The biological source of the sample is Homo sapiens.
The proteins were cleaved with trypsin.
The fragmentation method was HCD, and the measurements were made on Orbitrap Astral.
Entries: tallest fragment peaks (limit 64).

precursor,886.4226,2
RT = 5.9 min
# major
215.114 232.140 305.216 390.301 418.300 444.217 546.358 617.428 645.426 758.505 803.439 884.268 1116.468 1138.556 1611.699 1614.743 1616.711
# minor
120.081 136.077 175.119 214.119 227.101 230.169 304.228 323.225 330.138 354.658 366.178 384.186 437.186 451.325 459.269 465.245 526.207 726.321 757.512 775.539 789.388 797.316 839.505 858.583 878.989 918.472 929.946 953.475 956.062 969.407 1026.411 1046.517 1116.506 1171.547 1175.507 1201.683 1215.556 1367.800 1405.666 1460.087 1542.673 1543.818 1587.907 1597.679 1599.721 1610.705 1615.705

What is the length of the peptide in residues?
A total of 12 residues.

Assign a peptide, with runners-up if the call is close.
[TMTpro]-C[Carbamidomethyl]C[Carbamidomethyl]TQDFVLPDGR
Match probability: 99%
Other candidates: none in contention

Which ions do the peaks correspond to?
  120.081 imm(F)
  175.119 y1
  215.114 y2-NH3
  232.140 y2
  305.216 cleaved tag
  330.138 y3-NH3
  444.217 y4
  465.245 b1
  726.321 b3
  803.439 y7
  918.472 y8
  969.407 b5
  1046.517 y9
  1116.468 b6
  1215.556 b7

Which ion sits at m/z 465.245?
m/z 465.245, ion b1, the first residue (C), charge 1+.

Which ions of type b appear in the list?
b1, b3, b5, b6 and b7.

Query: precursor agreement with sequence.
From the calculated m/z, 886.4250, an error of -2.7 ppm follows.

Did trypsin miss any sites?
No.